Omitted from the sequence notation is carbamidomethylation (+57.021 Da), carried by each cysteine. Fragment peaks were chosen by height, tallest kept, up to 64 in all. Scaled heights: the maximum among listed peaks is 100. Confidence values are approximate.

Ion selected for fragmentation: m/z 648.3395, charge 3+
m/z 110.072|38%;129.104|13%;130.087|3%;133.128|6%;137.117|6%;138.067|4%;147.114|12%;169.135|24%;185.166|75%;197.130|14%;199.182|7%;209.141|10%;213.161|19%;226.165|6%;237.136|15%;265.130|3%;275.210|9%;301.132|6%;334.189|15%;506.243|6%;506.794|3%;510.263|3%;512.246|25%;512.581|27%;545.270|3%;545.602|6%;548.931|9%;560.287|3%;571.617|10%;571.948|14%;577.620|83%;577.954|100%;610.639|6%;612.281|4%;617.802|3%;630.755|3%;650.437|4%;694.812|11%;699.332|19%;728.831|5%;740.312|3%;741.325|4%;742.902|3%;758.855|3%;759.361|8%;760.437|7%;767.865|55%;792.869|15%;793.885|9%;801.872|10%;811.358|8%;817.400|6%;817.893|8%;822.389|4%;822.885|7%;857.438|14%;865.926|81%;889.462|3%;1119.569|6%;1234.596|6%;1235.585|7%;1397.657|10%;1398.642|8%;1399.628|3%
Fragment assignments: 147.114 = y1 +K | 275.210 = y2 +K | 760.437 = y6 | 1119.569 = y9 +ETE | 560.287 = y9^2+ | 1234.596 = y10 +D | 617.802 = y10^2+ | 1397.657 = y11 +Y | 699.332 = y11^2+ | 767.865 = y12^2+ +H | 817.400 = y13^2+ +V | 545.270 = y13^3+ | 865.926 = y14^2+ +P | 577.620 = y14^3+ | 610.639 = y15^3+ +V | 213.161 = b2 +LV | 129.104 = y1-H2O | 130.087 = y1-NH3 | 758.855 = y12-H2O^2+ | 759.361 = y12-NH3^2+ | 185.166 = a2 | 334.189 = int(PVH) | 612.281 = int(PVHYD) | 741.325 = int(PVHYDE) | 110.072 = immonium H | 545.602 = y13^3+ isotope | 577.954 = y14^3+ isotope
Sequence: LVPVHYDETEAEREKK - confident
Mods: none; Monoisotopic mass: 1941.9796 Da; Share of listed intensity explained: 65%; Bond coverage: 10 of 15; Species: Homo sapiens; Residues the ladder does not order: E8-E10, A11-E14

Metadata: The sample material stems from Homo sapiens. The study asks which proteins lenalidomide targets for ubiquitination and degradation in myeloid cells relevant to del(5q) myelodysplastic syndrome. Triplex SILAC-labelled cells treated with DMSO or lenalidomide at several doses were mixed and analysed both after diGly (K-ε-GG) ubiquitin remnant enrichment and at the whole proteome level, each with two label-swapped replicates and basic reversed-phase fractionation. The sample: extract: whole proteome; method: triplex SILAC (light/medium/heavy), basic reversed-phase fractionation, Q Exactive; silac mix: light DMSO, medium lenalidomide 1 uM, heavy lenalidomide 10 uM; fraction: 18. The proteins underwent trypsin digestion. The spectra were recorded with HCD fragmentation.